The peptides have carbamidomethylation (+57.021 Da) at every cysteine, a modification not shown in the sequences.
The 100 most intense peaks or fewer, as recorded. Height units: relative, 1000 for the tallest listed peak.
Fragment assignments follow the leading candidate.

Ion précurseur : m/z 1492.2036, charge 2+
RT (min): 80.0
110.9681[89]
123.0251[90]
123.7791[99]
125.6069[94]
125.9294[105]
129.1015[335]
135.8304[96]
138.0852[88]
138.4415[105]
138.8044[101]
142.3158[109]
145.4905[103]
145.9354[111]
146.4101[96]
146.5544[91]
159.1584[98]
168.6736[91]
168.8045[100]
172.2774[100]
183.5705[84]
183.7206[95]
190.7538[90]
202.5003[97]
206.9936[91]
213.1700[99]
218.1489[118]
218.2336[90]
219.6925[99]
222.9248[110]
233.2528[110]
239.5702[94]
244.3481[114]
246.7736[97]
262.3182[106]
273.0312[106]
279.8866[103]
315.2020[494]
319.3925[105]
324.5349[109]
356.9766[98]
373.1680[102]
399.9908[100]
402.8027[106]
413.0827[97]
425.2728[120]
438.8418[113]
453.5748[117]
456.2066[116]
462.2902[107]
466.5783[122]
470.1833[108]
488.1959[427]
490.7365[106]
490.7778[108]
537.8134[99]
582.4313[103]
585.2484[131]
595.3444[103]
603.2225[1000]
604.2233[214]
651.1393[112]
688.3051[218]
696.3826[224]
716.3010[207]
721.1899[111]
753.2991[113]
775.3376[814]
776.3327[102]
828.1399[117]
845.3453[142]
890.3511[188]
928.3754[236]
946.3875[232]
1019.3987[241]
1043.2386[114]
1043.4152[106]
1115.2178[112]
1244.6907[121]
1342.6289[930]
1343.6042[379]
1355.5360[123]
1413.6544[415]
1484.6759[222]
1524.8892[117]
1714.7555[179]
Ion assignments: 218.1489 = y_2 +AK, 315.2020 = y_3 +P, 775.3376 = y_7, 890.3511 = y_8 +D, 1019.3987 = y_9 +E, 1342.6289 = y_12 +PIL, 1413.6544 = y_13 +A, 1484.6759 = y_14 +A, 1714.7555 = y_16 +TE, 373.1680 = b_3 +[Acetyl]-SDK, 488.1959 = b_4 +D, 603.2225 = b_5 +D, 716.3010 = b_6 +I, 845.3453 = b_7 +E, 946.3875 = b_8 +T, 129.1015 = y_1-H2O, 470.1833 = b_4-H2O, 928.3754 = b_8-H2O, 688.3051 = a_6, 425.2728 = internal TPLL, 604.2233 = b_5+i
Top hit: [Acetyl]-SDKDDIETPLLTEAAPILEDGNCEPAK
ID confidence: 0.99
Runners-up: none
Mass error: -3.0 ppm | Source protein: Protein FAM114A2 (FAM114A2, Q9NRY5) | Protein's organism: Homo sapiens | Precursor neutral mass: 2982.393 Da | Order taken from the database: S1-K3, P9-L11, T12-E13, P16-L18, G21-E24, A26-K27

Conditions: The sample was obtained from Homo sapiens. The peptides come from proteins digested with trypsin. Fragmentation mode: HCD.